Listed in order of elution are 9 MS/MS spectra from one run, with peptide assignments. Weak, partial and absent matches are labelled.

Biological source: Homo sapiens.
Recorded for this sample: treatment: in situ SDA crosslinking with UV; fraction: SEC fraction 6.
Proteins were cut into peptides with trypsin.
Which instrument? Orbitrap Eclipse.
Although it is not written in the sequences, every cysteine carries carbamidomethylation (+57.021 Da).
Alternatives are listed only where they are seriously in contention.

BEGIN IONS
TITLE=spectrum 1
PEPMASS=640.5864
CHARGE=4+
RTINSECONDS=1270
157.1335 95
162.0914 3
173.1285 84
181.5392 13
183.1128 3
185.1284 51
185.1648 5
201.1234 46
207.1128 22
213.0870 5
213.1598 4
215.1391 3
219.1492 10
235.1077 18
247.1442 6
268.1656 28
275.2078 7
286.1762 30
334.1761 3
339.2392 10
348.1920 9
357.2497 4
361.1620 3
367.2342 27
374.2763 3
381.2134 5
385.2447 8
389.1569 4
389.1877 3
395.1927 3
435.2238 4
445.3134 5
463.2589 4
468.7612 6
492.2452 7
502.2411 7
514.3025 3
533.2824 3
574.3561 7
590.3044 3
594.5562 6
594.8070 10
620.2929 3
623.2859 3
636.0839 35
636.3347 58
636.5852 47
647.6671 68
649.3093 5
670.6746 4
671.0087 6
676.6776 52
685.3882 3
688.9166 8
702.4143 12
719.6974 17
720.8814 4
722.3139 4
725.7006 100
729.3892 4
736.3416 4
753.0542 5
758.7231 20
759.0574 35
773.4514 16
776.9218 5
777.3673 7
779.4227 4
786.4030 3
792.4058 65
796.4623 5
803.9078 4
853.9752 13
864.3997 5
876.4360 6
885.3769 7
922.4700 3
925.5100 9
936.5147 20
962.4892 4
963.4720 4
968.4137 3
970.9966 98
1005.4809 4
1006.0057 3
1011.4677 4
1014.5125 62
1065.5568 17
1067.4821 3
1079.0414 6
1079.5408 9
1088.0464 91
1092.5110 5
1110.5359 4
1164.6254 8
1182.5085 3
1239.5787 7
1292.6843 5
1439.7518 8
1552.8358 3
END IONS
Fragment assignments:
275.2078  y2 +KK
374.2763  y3 +V
445.3134  y4 +A
574.3561  y5 +E
702.4143  y6 +Q
773.4514  y7 +A
936.5147  y8 +Y
468.7612  y8++
1065.5568  y9 +E
533.2824  y9++
1164.6254  y10 +V
1292.6843  y11 +Q
1439.7518  y12 +F
1552.8358  y13 +L
776.9218  y13++
922.4700  y16++ +D[Dehydrated]GH
970.9966  y17++ +P
647.6671  y17+++
1014.5125  y18++ +S
676.6776  y18+++
1088.0464  y19++ +F
725.7006  y19+++
758.7231  y20+++ +V
792.4058  y21+++ +T
594.5562  y21++++
185.1284  b2 +AI
286.1762  b3 +T
385.2447  b4 +V
357.2497  y3-NH3
685.3882  y6-NH3
962.4892  y17-NH3++
1006.0057  y18-NH3++
1079.0414  y19-H2O++
1079.5408  y19-NH3++
268.1656  b3-H2O
367.2342  b4-H2O
514.3025  b5-H2O
157.1335  a2
636.0839  precursor-H2O++++
636.3347  precursor-NH3++++
173.1285  int TV-CO
183.1128  int TV-H2O
201.1234  int TV
207.1128  int FS-CO
215.1391  int IT
219.1492  int VF-CO
235.1077  int FS
247.1442  int VF
334.1761  int VFS
348.1920  int TVF
389.1569  int PD[Dehydrated]GH
435.2238  int TVFS
502.2411  int PD[Dehydrated]GHL
649.3093  int PD[Dehydrated]GHLF
594.8070  y21++++ isotope
636.5852  precursor-NH3++++ isotope
759.0574  y20+++ isotope
Match: AITVFSPD[Dehydrated]GHLFQVEYAQEAVKK, high
PTMs: dehydration on D8 | Chemical formula: C119H179N29O34 | Intensity explained: 86% | Bonds covered: 18 of 22 | Order not shown by the fragments: A1-I2, D8-H10

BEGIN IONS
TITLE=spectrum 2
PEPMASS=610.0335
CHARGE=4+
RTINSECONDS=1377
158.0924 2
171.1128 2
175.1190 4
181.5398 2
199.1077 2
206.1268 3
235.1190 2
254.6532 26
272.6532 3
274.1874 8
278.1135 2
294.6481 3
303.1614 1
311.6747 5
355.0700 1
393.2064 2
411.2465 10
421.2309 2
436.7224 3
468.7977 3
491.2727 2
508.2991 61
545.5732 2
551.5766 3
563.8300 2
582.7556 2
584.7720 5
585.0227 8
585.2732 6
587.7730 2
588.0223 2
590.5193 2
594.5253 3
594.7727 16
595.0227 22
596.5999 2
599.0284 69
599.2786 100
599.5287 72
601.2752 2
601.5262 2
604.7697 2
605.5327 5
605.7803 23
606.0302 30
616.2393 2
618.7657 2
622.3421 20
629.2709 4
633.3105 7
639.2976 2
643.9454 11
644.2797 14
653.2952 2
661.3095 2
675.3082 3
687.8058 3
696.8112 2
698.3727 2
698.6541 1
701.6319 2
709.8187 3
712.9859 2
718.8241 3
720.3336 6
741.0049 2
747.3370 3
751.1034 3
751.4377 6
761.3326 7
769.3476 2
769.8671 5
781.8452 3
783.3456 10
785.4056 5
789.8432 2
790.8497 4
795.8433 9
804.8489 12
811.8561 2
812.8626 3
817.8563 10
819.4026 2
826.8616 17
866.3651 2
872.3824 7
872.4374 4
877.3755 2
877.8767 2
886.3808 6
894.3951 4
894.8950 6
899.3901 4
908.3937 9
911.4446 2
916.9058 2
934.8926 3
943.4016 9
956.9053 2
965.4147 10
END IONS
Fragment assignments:
175.1190  y1 +R
274.1874  y2 +V
411.2465  y3 +H
206.1268  y3++
508.2991  y4 +P
254.6532  y4++
622.3421  y5 +N
311.6747  y5++
785.4056  y6 +Y
393.2064  y6++
872.4374  y7 +S
436.7224  y7++
720.3336  y12++
769.8671  y13++ +V
819.4026  y14++ +V
911.4446  y16++ +PS
661.3095  y17+++ +C
584.7720  y20++++ +PEQ
199.1077  b2 +TP
616.2393  b5 +EQC
899.3901  b8 +PSV
158.0924  y1-NH3
491.2727  y4-NH3
303.1614  y5-NH3++
171.1128  a2
605.5327  precursor-H2O++++
605.7803  precursor-NH3++++
585.0227  y20++++ isotope
585.2732  y20++++ 2nd isotope
606.0302  precursor-NH3++++ isotope
Match: TPEQCPSVVSLLSESYNPHVR and a calcium ion in place of two protons (+37.947 Da), position not fixed by the fragments, high

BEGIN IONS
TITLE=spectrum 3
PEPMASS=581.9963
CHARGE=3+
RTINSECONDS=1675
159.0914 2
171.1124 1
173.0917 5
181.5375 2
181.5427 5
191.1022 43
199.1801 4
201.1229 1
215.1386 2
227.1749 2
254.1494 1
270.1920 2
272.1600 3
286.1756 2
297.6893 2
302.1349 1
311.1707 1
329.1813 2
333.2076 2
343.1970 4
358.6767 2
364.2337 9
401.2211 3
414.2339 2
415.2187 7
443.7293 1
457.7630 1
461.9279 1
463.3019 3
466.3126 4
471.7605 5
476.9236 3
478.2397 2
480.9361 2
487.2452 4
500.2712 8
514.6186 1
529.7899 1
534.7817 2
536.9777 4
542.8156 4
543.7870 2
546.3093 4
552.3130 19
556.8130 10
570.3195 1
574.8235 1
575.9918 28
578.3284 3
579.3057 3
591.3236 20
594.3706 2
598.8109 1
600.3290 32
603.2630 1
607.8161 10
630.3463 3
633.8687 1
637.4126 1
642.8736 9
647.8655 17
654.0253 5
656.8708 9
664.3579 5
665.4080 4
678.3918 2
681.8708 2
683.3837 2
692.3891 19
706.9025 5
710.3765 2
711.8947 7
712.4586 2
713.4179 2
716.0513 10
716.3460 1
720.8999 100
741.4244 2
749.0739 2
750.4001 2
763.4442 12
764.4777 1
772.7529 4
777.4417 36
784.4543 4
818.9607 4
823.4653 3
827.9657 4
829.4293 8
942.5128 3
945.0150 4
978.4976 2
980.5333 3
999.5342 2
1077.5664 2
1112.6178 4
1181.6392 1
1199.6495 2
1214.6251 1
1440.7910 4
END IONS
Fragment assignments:
191.1022  y2 +TA
227.1749  b2 +IL
364.2337  b3 +H
463.3019  b4 +V
578.3284  b5 +D
829.4293  b7 +NH
415.2187  b7++
942.5128  b8 +I
471.7605  b8++
999.5342  b9 +G
500.2712  b9++
1112.6178  b10 +I
556.8130  b10++
1199.6495  b11 +S
600.3290  b11++
656.8708  b12++ +I
692.3891  b13++ +A
1440.7910  b14 +G
720.8999  b14++
777.4417  b15++ +L
827.9657  b16++ +T
173.0917  y2-H2O
286.1756  y3-H2O
343.1970  y4-H2O
414.2339  y5-H2O
784.4543  y9-H2O
574.8235  y12-H2O++
681.8708  y14-H2O++
750.4001  y15-H2O++
1181.6392  b11-H2O
591.3236  b11-H2O++
647.8655  b12-H2O++
683.3837  b13-H2O++
711.8947  b14-H2O++
818.9607  b16-H2O++
199.1801  a2
575.9918  precursor-H2O+++
171.1124  int IG
201.1229  int IS
215.1386  int LT
254.1494  int SIA-H2O
272.1600  int SIA
329.1813  int SIAG
Match: ILHVDNHIGISIAGLTA, very high
PTMs: none | Chemical formula: C78H130N22O23 | Intensity explained: 70% | Bonds covered: 14 of 16 | Cleavage: one end was not made by the enzyme | Order not shown by the fragments: N6-H7

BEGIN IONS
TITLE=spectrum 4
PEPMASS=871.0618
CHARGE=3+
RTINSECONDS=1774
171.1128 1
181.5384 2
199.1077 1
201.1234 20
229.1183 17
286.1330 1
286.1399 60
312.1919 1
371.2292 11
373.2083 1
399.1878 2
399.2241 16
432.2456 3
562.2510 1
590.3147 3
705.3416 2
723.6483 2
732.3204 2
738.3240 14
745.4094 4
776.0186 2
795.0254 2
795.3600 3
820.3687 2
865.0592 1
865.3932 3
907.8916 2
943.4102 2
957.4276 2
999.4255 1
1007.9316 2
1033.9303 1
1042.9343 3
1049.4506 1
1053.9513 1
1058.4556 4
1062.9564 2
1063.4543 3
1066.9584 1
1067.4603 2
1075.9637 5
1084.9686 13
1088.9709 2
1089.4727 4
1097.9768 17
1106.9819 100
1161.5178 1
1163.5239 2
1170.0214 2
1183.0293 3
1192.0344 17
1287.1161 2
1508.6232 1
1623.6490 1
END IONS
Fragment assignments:
432.2456  y4
590.3147  y6 +GT
705.3416  y7 +D
820.3687  y8 +D
957.4276  y9 +H
907.8916  y16++
943.4102  y17++ +A
1007.9316  y18++ +E
1058.4556  y19++ +T
1106.9819  y20++ +P
1163.5239  y21++ +L
776.0186  y21+++
1192.0344  y22++ +G
795.0254  y22+++
229.1183  b2 +DL
286.1399  b3 +G
399.2241  b4 +L
999.4255  y18-NH3++
1049.4506  y19-H2O++
1097.9768  y20-H2O++
1183.0293  y22-H2O++
201.1234  a2
371.2292  a4
865.0592  precursor-H2O+++
865.3932  precursor-NH3+++
171.1128  int LG
199.1077  int PT
312.1919  int LPT
399.1878  int PTEA
562.2510  int PTEAY
795.3600  y22+++ isotope
Match: DLGLPTEAYISVEEVHDDGTPTSK with a calcium ion in place of two protons (+37.947 Da) (unlocalised), high

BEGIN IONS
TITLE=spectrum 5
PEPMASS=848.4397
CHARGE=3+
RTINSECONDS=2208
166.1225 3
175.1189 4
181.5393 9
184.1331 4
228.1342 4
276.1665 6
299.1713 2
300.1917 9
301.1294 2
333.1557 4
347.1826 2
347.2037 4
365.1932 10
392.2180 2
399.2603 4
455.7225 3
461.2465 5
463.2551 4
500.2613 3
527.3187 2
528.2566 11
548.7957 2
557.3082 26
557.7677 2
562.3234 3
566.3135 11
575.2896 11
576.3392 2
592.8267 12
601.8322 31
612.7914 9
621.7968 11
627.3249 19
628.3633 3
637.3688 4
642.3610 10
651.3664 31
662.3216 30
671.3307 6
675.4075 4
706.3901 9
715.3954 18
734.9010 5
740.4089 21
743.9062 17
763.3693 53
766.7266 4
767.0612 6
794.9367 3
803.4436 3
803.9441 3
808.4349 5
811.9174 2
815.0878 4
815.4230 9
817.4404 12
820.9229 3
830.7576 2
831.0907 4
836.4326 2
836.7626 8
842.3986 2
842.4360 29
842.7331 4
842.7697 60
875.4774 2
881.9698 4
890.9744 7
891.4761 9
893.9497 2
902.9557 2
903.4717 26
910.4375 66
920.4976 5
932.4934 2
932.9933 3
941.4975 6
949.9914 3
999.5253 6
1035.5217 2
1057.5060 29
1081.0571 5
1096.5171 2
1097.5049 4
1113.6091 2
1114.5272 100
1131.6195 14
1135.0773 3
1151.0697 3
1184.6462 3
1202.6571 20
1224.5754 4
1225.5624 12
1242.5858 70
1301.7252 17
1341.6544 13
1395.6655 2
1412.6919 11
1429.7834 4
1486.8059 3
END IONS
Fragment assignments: none
Match: unidentified

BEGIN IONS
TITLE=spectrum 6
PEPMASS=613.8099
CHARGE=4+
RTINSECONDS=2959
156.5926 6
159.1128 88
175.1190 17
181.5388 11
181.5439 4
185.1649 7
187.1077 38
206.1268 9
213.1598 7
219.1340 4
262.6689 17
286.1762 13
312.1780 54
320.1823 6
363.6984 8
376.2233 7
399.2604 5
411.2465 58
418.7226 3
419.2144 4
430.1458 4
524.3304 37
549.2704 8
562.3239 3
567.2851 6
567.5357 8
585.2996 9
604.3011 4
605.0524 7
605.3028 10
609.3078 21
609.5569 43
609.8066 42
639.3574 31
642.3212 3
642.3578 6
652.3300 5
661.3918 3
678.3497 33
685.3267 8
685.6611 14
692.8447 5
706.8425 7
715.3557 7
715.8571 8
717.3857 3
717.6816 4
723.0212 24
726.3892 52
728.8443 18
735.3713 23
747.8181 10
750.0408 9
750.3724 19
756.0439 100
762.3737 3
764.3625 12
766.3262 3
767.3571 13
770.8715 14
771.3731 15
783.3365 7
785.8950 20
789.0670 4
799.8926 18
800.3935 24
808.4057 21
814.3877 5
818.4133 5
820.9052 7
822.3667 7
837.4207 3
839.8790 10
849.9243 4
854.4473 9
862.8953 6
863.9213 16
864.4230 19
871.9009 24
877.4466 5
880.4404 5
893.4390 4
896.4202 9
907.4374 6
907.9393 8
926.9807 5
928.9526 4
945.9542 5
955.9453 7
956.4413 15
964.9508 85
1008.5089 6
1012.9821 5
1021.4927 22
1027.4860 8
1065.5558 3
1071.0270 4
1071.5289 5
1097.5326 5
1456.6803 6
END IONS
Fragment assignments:
175.1190  y1 +R
312.1780  y2 +H
156.5926  y2++
411.2465  y3 +V
206.1268  y3++
524.3304  y4 +L
262.6689  y4++
639.3574  y5 +D
320.1823  y5++
726.3892  y6 +S
363.6984  y6++
854.4473  y7 +Q
1097.5326  y9 +NE
549.2704  y9++
747.8181  y12++ +PFD[Cation:Ca]
783.3365  y13++ +A
839.8790  y14++ +L
896.4202  y15++ +I
945.9542  y16++ +V
1027.4860  y17++ +Y
685.3267  y17+++
723.0212  y18+++ +L
756.0439  y19+++ +V
567.2851  y19++++
789.0670  y20+++ +V
187.1077  b2 +SV
286.1762  b3 +V
399.2604  b4 +L
562.3239  b5 +Y
661.3918  b6 +V
837.4207  y7-NH3
418.7226  y7-H2O++
419.2144  y7-NH3++
159.1128  a2
609.3078  precursor-H2O++++
609.5569  precursor-NH3++++
185.1649  int VL-CO
213.1598  int VL
376.2233  int VLY
567.5357  y19++++ isotope
609.8066  precursor-NH3++++ isotope
685.6611  y17+++ isotope
Match: SVVLYVILAPFDNEQSDLVHR with a calcium ion in place of two protons (+37.947 Da); the site is not settled, high

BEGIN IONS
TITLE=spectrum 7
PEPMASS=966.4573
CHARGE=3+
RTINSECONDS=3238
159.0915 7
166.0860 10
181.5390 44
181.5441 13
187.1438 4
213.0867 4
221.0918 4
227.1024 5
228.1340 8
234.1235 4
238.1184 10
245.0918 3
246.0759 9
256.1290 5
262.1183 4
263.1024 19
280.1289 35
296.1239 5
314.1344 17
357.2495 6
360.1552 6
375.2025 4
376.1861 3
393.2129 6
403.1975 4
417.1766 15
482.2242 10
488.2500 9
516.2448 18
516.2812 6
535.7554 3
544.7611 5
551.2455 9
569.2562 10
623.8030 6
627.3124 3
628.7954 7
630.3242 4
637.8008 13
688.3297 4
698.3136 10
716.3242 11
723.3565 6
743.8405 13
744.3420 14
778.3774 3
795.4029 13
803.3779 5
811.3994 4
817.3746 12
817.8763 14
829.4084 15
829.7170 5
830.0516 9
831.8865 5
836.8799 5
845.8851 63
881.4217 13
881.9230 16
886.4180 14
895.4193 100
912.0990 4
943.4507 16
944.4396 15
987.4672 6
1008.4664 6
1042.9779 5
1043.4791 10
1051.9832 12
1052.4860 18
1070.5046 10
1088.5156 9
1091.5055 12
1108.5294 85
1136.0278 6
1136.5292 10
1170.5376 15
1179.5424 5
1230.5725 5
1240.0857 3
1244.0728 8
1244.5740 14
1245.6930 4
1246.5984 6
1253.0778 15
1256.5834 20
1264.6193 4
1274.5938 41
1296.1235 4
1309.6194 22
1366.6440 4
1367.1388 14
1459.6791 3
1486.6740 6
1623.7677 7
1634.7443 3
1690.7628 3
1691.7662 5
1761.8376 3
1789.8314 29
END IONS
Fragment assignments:
166.0860  y1 +F
280.1289  y2 +N
393.2129  y3 +L
627.3124  y5 +SF
795.4029  y7 +PA
1108.5294  y10 +PES
1264.6193  y12 +GV
1623.7677  y15 +PDF
723.3565  b6
886.4180  b7 +Y
987.4672  b8 +T
1088.5156  b9 +T
544.7611  b9++
1274.5938  b10 +W
637.8008  b10++
1486.6740  b12 +PD
743.8405  b12++
817.3746  b13++ +F
1690.7628  b14 +G
845.8851  b14++
1789.8314  b15 +V
895.4193  b15++
1008.4664  b17++ +PE
1051.9832  b18++ +S
1136.0278  b20++ +PA
1179.5424  b21++ +S
1253.0778  b22++ +F
1309.6194  b23++ +L
1366.6440  b24++ +N
262.1183  y2-H2O
263.1024  y2-NH3
375.2025  y3-H2O
376.1861  y3-NH3
778.3774  y7-NH3
1091.5055  y10-NH3
1246.5984  y12-H2O
1070.5046  b9-H2O
535.7554  b9-H2O++
1256.5834  b10-H2O
628.7954  b10-H2O++
836.8799  b14-H2O++
1042.9779  b18-H2O++
1170.5376  b21-H2O++
1244.0728  b22-H2O++
187.1438  a2
1761.8376  a15
213.0867  int PD
227.1024  int PE
228.1340  int LN
238.1184  int SPA-H2O
256.1290  int SPA
296.1239  int PES-H2O
314.1344  int PES
360.1552  int PDF
403.1975  int PASF
417.1766  int PDFG
482.2242  int PESPA
516.2448  int PDFGV
516.2812  int PASFL
569.2562  int PESPAS
630.3242  int PASFLN
159.0915  imm W
744.3420  b12++ isotope
817.8763  b13++ isotope
1043.4791  b18-H2O++ isotope
1052.4860  b18++ isotope
1136.5292  b20++ isotope
1244.5740  b22-H2O++ isotope
1691.7662  b14 isotope
Match: TISHFHYTTWPDFGVPESPASFLNF, very high
PTMs: none | Chemical formula: C139H185N31O38 | Intensity explained: 76% | Bonds covered: 16 of 24 | Cleavage: one end was not made by the enzyme | Order not shown by the fragments: T1-H6, P11-D12, P16-E17, P19-A20

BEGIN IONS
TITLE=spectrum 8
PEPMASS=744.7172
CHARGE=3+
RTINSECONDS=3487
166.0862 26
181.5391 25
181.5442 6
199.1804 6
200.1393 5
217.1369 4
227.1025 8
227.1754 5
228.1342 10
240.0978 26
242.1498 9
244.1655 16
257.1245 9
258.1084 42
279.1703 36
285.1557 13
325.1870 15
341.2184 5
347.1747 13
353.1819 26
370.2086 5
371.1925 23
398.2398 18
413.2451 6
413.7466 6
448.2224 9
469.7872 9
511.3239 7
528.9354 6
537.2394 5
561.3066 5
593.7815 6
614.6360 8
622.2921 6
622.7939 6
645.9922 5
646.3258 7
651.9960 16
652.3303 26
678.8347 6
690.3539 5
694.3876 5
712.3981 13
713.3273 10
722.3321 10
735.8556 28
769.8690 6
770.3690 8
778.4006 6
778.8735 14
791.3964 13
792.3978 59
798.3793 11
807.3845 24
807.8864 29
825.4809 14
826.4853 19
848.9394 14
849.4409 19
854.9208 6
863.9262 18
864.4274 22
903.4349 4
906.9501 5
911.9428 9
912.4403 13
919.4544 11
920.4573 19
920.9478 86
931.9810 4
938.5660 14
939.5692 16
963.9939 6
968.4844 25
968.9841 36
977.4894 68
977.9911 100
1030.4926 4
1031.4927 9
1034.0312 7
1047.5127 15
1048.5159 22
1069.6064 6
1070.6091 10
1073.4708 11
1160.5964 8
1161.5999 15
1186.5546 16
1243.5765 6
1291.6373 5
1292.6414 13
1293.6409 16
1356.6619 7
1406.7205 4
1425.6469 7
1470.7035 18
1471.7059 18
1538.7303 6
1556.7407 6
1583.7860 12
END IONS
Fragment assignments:
166.0862  y1 +F
279.1703  y2 +L
258.1084  b2 +EQ
371.1925  b3 +L
722.3321  b12++
1556.7407  b13 +L
778.8735  b13++
807.3845  b14++ +G
863.9262  b15++ +L
920.9478  b16++ +N
977.4894  b17++ +L
1034.0312  b18++ +L
240.0978  b2-H2O
353.1819  b3-H2O
1425.6469  b12-H2O
713.3273  b12-H2O++
1538.7303  b13-H2O
769.8690  b13-H2O++
798.3793  b14-H2O++
854.9208  b15-H2O++
911.9428  b16-H2O++
912.4403  b16-NH3++
968.4844  b17-H2O++
968.9841  b17-NH3++
285.1557  int GLN
341.2184  int LNL
398.2398  int LGLN
770.3690  b13-H2O++ isotope
807.8864  b14++ isotope
864.4274  b15++ isotope
977.9911  b17++ isotope
Match: EQLPESAYM[Oxidation]HQLLGLNLLF, very high
PTMs: oxidation on M9 | Chemical formula: C102H158N24O30S | Intensity explained: 49% | Bonds covered: 9 of 18 | Cleavage: one end was not made by the enzyme | Order not shown by the fragments: E1-Q2, P4-L12

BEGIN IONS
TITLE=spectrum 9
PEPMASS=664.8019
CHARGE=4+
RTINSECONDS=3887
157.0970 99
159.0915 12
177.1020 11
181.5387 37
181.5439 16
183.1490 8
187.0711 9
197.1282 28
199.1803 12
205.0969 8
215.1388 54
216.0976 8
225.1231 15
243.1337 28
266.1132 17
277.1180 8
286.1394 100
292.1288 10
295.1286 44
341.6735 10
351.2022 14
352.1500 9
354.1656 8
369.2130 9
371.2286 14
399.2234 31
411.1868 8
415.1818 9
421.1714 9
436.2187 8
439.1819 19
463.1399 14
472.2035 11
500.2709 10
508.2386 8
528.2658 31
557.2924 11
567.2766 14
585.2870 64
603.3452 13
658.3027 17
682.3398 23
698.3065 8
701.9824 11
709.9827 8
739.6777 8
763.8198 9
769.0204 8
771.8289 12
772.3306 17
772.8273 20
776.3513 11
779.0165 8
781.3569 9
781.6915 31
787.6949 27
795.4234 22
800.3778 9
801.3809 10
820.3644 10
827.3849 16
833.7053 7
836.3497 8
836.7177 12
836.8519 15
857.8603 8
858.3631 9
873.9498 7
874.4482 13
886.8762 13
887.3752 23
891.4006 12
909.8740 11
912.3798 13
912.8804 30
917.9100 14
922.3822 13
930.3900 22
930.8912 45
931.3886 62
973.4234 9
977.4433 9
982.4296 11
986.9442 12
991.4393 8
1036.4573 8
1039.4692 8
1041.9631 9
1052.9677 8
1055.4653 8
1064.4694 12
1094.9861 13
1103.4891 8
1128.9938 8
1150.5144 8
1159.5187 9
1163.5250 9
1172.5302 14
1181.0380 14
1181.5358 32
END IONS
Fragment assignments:
295.1286  y2 +FE
352.1500  y3 +G
439.1819  y4 +S
820.3644  y7 +HMI
891.4006  y8 +A
772.8273  y13++
931.3886  y16++ +STE
1036.4573  y18++ +PL
157.0970  b2 +GV
286.1394  b3 +E
399.2234  b4 +I
528.2658  b5 +E
585.2870  b6 +G
682.3398  b7 +P
795.4234  b8 +L
1052.9677  b19++
1181.5358  b22++ +ISG
277.1180  y2-H2O
421.1714  y4-H2O
763.8198  y13-H2O++
922.3822  y16-H2O++
567.2766  b6-H2O
1172.5302  b22-H2O++
371.2286  a4
500.2709  a5
557.2924  a6
292.1288  int SGF
159.0915  imm W
Match: GVEIEGPLSTETNWDIAHMISGFE with an aluminium ion in place of three protons (+23.958 Da) (unlocalised), high